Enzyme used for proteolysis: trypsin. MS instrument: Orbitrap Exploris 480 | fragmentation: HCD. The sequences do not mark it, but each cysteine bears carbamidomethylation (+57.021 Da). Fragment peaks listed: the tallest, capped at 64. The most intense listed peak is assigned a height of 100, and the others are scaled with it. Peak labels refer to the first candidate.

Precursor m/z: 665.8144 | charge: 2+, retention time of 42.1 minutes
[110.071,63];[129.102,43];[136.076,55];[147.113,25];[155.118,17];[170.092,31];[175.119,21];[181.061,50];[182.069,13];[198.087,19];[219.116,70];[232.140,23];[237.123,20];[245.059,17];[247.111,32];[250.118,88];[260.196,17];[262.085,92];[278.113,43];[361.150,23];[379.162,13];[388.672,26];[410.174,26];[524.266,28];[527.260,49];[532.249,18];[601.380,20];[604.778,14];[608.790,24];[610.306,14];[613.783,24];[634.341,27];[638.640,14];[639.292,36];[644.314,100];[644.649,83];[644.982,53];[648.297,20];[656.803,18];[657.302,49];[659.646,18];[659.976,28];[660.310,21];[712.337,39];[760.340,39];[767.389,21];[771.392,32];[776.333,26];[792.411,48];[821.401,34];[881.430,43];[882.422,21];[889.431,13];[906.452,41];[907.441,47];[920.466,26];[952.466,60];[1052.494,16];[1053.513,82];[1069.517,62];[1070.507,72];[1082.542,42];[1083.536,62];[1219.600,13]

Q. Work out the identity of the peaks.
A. y1 +R 175.119, y4 +FMA 524.266, y5 +D 639.292, y6 +K 767.389, y7 +N 881.430, y8 +A 952.466, y9 +T 1053.513, y9(2+) 527.260, y10(2+) +Y 608.790, b2 +NY 278.113, b3 +T 379.162, b3-18 361.150, a2 250.118, precursor-18(2+) 656.803, precursor-17(2+) 657.302, Y immonium 136.076

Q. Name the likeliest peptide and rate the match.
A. NYTANKDFMAR
Match confidence: 0.99
Other contenders: n/a
Likely interfering peptide: NM(ox)YNGTSGTELK/2 at m/z 665.80, with y1 147.113, y2 260.196, b2 262.085, y6 634.341, y8 792.411, y9 906.452, y10 1069.517